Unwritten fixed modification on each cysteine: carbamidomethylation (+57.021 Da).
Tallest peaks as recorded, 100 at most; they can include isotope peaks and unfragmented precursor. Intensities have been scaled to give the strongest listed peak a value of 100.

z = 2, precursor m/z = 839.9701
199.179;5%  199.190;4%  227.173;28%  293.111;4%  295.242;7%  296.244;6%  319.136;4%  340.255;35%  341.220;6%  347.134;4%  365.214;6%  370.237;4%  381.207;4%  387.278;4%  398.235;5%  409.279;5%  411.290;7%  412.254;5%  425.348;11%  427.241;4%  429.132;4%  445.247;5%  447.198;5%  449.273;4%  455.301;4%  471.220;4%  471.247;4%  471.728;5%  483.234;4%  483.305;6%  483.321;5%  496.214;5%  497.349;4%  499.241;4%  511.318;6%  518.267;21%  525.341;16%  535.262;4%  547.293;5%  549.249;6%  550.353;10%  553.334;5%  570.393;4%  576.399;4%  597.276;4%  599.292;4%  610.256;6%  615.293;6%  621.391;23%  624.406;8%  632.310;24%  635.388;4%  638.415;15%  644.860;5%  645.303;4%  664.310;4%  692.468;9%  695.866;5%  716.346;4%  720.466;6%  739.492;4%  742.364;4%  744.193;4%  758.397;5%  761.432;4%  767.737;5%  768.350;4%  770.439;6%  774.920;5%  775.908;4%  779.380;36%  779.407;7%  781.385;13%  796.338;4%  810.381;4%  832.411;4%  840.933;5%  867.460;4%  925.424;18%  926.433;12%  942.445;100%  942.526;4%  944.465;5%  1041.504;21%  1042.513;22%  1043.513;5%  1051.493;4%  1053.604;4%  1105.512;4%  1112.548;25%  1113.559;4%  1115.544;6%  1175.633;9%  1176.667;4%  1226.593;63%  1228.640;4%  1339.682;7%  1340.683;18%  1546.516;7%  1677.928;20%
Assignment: LLLLNAVYFNGQWK
Certainty: 0.99
Not ruled out: -
Modifications: none
Formula: C82H123N19O19
Monoisotopic mass: 1677.9243 Da
Backbone bonds with an ion: 9 of 13
Order not shown by the fragments: G11-K14
What each peak is: 199.18 a2 | 227.17 b2 | 319.14 int. FNG | 340.26 b3 | 398.24 int. LNAV | 412.25 int. LLNA | 447.20 int. FNGQ | 471.73 y7++ | 518.27 y4 | 550.35 b5-NH3 | 615.29 y5-NH3 | 621.39 b6-NH3 | 632.31 y5 | 638.42 b6 | 720.47 b7-NH3 | 774.92 y13-NH3++ | 779.38 y6 | 925.42 y7-NH3 | 926.43 y7-NH3 iso1 | 942.45 y7 | 1041.50 y8 | 1042.51 y8 iso1 | 1043.51 y8 iso2 | 1112.55 y9 | 1113.56 y9 iso1 | 1226.59 y10 | 1339.68 y11

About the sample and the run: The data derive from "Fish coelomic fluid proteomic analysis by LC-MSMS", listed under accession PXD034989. The proteins had been digested by trypsin. Recorded on timsTOF Pro.